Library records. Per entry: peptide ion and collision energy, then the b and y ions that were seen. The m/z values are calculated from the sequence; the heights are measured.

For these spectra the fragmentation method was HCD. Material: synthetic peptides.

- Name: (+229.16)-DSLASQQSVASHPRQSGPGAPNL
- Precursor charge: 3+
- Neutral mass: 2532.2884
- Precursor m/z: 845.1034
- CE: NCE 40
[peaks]
132.102,2 y_1;246.145,32 y_2;343.198,66 y_3;345.197,36 b_1;414.235,5 y_4;
432.229,40 b_2;545.313,70 b_3;568.309,4 y_6;616.350,100 b_4;703.382,48 b_5;
831.441,41 b_6;847.445,5 b_14++;954.990,2 b_16++;959.500,19 b_7;983.501,10 b_17++;
996.522,2 y_10;1046.532,29 b_8;1051.541,4 y_21++;1060.538,16 b_19++;1093.575,29 y_11;
1096.056,5 b_20++;1145.600,10 b_9;1216.637,10 b_10;1230.634,8 y_12;1303.669,6 b_11;
1317.666,8 y_13;1388.703,10 y_14;1487.771,3 y_15;1574.803,3 y_16
$$$$

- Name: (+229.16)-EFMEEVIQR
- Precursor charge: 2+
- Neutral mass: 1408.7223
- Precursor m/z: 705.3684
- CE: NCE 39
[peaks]
175.119,100 y_1;303.178,16 y_2;359.213,64 b_1;416.262,11 y_3;506.281,33 b_2;
515.330,36 y_4;637.322,28 b_3;644.373,23 y_5;766.364,43 b_4;773.415,9 y_6;
895.407,95 b_5;904.456,13 y_7;994.475,42 b_6;1051.524,25 y_8;1107.559,10 b_7;
1235.618,7 b_8
$$$$

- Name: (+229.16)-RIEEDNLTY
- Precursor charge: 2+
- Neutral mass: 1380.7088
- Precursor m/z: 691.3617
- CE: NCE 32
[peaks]
182.081,19 y_1;283.129,27 y_2;379.224,7 b_4++;386.271,4 b_1;436.737,100 b_5++;
493.759,100 b_6++;499.355,1 b_2;550.301,37 b_7++;600.825,24 b_8++;628.398,5 b_3;
757.441,5 b_4;872.468,33 b_5;986.510,69 b_6;1099.594,17 b_7;1200.642,5 b_8
$$$$

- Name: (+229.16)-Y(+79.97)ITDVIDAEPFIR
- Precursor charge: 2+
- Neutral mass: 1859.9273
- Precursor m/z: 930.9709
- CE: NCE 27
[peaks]
175.119,39 y_1;288.203,7 y_2;473.200,17 b_1;532.324,78 y_4;586.284,18 b_2;
661.367,7 y_5;732.404,100 y_6;802.359,52 b_4;847.431,13 y_7;901.427,19 b_5;
960.515,17 y_8;1014.511,19 b_6;1059.583,39 y_9;1129.538,71 b_7;1174.610,8 y_10;
1200.575,8 b_8;1275.658,8 y_11;1329.618,47 b_9;1686.823,10 b_12
$$$$

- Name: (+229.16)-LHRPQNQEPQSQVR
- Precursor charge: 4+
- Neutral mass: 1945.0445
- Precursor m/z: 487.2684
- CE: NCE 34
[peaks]
175.119,11 y_1;240.660,2 b_2++;245.143,2 y_4++;274.187,9 y_2;318.711,11 b_3++;
325.861,8 b_6+++;343.254,3 b_1;357.698,35 y_6++;368.547,20 b_7+++;402.246,16 y_3;
411.561,11 b_8+++;431.266,13 b_5++;443.912,3 b_9+++;488.288,53 b_6++;489.278,81 y_4;
552.317,82 b_7++;616.839,100 b_8++;617.337,79 y_5;636.414,1 b_3;665.365,8 b_9++;
714.389,39 y_6;729.394,4 b_10++
$$$$

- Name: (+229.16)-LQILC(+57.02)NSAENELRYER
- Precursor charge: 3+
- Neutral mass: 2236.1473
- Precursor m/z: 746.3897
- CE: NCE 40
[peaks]
175.119,67 y_1;304.162,8 y_2;312.167,2 y_4++;343.254,42 b_1;368.709,18 y_5++;
433.230,1 y_6++;467.225,22 y_3;471.313,100 b_2;490.251,12 y_7++;554.773,2 y_8++;
584.397,81 b_3;590.291,3 y_9++;623.326,1 y_4;633.807,3 y_10++;690.829,4 y_11++;
697.481,53 b_4;736.410,8 y_5;770.844,4 y_12++;827.386,5 y_13++;857.512,14 b_5;
865.453,2 y_6;883.928,5 y_14++;947.957,4 y_15++;971.555,7 b_6;979.496,4 y_7;
1032.025,6 b_15++;1058.587,4 b_7;1108.538,2 y_8;1129.624,2 b_8;1179.575,3 y_9;
1258.666,3 b_9;1380.650,2 y_11;1540.681,2 y_12
$$$$

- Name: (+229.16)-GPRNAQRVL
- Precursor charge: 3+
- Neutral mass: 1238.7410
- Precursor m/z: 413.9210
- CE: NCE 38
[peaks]
132.102,21 y_1;231.170,9 y_2;270.676,41 b_3++;287.192,100 b_1;327.698,24 b_4++;
363.216,19 b_5++;384.244,6 b_2;387.271,20 y_3;427.246,61 b_6++;477.286,15 y_8++;
515.330,32 y_4;540.346,6 b_3;586.367,34 y_5;700.410,37 y_6
$$$$

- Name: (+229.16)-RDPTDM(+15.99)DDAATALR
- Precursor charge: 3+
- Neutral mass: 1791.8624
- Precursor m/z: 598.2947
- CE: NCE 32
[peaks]
175.119,19 y_1;193.639,1 b_1++;251.153,43 b_2++;288.203,1 y_2;350.203,3 b_4++;
359.240,2 y_3;407.716,100 b_5++;460.288,8 y_4;481.234,3 b_6++;490.229,3 y_9++;
501.298,8 b_2;531.325,12 y_5;538.748,11 b_7++;547.743,2 y_10++;596.261,17 b_8++;
602.362,25 y_6;631.780,5 b_9++;646.793,5 y_12++;667.298,6 b_10++;717.389,18 y_7;
717.822,7 b_11++;753.341,10 b_12++;809.883,4 b_13++;814.426,3 b_5;832.416,9 y_8;
979.451,14 y_9;1094.478,1 y_10;1292.579,4 y_12
$$$$

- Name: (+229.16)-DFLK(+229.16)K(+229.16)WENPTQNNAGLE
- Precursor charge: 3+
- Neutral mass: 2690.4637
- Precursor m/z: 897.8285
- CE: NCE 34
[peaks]
148.060,33 y_1;261.145,20 y_2;345.197,60 b_1;481.807,5 b_4++;492.266,11 b_2;
605.350,7 b_3;660.436,16 b_5++;817.997,45 b_7++;875.019,100 b_8++;923.545,11 b_9++;
962.608,6 b_4;974.069,19 b_10++;1038.098,19 b_11++;1095.120,21 b_12++;1152.141,12 b_13++;
1187.660,6 b_14++;1216.171,11 b_15++
$$$$

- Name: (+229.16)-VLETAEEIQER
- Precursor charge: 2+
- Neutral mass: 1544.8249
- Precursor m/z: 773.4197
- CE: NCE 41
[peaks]
175.119,100 y_1;304.162,16 y_2;329.239,95 b_1;432.220,13 y_3;442.323,39 b_2;
545.304,41 y_4;571.365,47 b_3;672.413,37 b_4;674.347,25 y_5;743.450,34 b_5;
803.389,6 y_6;872.493,41 b_6;874.427,10 y_7;975.474,20 y_8;1001.535,31 b_7;
1104.517,9 y_9;1114.619,3 b_8;1217.601,18 y_10
$$$$

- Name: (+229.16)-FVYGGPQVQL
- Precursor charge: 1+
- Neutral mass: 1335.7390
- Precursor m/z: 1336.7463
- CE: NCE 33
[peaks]
260.160,3 y_2;359.229,4 y_3;377.239,77 b_1;476.307,100 b_2;584.340,12 y_5;
639.370,81 b_3;641.362,2 y_6;696.392,64 b_4;753.413,79 b_5;850.466,5 b_6;
861.446,5 y_8;960.515,2 y_9;978.525,82 b_7;1077.593,55 b_8;1205.652,30 b_9
$$$$

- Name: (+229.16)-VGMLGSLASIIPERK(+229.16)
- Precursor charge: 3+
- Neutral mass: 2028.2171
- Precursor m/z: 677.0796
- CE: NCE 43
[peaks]
266.692,38 y_2++;329.239,84 b_1;376.276,96 y_1;379.740,50 y_4++;386.260,75 b_2;
436.282,20 y_5++;492.824,7 y_6++;517.301,96 b_3;532.377,25 y_2;536.340,11 y_7++;
571.858,11 y_8++;628.400,7 y_9++;630.385,43 b_4;661.419,4 y_3;671.916,7 y_10++;
687.406,48 b_5;700.427,20 y_11++;756.969,18 y_12++;758.472,84 y_4;774.438,100 b_6;
822.489,7 y_13++;827.482,5 b_14++;851.000,29 y_14++;871.556,27 y_5;887.522,27 b_7;
958.559,27 b_8;984.640,12 y_6;1045.591,39 b_9;1071.672,30 y_7;1142.709,32 y_8;
1158.675,7 b_10;1255.794,9 y_9;1271.760,5 b_11;1342.826,5 y_10;1399.847,18 y_11;
1512.931,5 y_12
$$$$

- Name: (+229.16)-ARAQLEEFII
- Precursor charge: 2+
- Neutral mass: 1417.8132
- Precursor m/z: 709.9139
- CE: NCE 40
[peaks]
132.102,4 y_1;245.186,6 y_2;301.207,2 b_1;385.248,4 b_5++;449.769,37 b_6++;
457.308,2 b_2;514.290,100 b_7++;528.346,4 b_3;587.825,31 b_8++;644.367,4 b_9++;
656.404,3 b_4;769.488,2 b_5;898.531,12 b_6;1027.573,34 b_7;1174.642,9 b_8
$$$$

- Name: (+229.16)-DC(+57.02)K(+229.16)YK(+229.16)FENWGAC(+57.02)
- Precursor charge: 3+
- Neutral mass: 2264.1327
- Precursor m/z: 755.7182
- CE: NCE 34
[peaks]
179.048,100 y_1;250.086,18 y_2;307.107,4 y_3;345.197,30 b_1;431.746,4 b_3++;
493.186,4 y_4;505.228,3 b_2;513.278,3 b_4++;691.907,8 b_5++;765.441,5 b_6++;
829.963,10 b_7++;862.486,2 b_3;880.963,1 y_10++;886.984,25 b_8++;960.979,4 y_11++;
980.024,3 b_9++;1008.534,8 b_10++;1025.549,2 b_4;1044.053,3 b_11++;1240.598,1 y_8
$$$$